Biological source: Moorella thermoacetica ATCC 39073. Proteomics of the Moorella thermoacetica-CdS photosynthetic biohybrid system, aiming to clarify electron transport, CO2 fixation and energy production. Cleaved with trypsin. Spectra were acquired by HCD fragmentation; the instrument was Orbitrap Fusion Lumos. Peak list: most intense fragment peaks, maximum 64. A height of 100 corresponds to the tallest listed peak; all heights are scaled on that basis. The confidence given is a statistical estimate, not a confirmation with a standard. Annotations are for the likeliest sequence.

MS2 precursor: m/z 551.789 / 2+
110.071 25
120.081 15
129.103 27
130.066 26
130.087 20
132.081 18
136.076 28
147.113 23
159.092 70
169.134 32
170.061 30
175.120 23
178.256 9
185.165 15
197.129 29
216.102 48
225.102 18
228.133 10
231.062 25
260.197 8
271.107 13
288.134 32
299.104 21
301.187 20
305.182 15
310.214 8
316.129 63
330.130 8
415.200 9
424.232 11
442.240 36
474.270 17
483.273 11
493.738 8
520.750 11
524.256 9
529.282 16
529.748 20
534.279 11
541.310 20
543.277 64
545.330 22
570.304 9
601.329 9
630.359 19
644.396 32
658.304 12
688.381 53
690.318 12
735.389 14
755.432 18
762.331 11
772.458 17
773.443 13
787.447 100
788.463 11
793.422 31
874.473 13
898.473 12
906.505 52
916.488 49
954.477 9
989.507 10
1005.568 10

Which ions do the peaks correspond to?
- imm H, 110.071
- imm F, 120.081
- y1-H2O, 129.103
- y1-NH3, 130.087
- y1, 147.113
- imm W, 159.092
- a2, 288.134
- y3, 305.182
- b2, 316.129
- b3, 415.200
- y4-H2O, 424.232
- y4, 442.240
- int. VFVH, 483.273
- y5, 541.310
- p-NH3^2, 543.277
- y6, 688.381
- y7, 787.447
- y8-H2O, 898.473
- y8, 916.488

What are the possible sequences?
WEVFVHSAK - 99%

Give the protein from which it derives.
Acetate kinase (ackA, Q2RJY3), residues 301 to 309 (not unique: other genes encoding it, 1).

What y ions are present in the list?
y1, y3, y4, y5, y6, y7 and y8.

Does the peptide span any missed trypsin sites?
There are none.

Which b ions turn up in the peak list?
b2 and b3.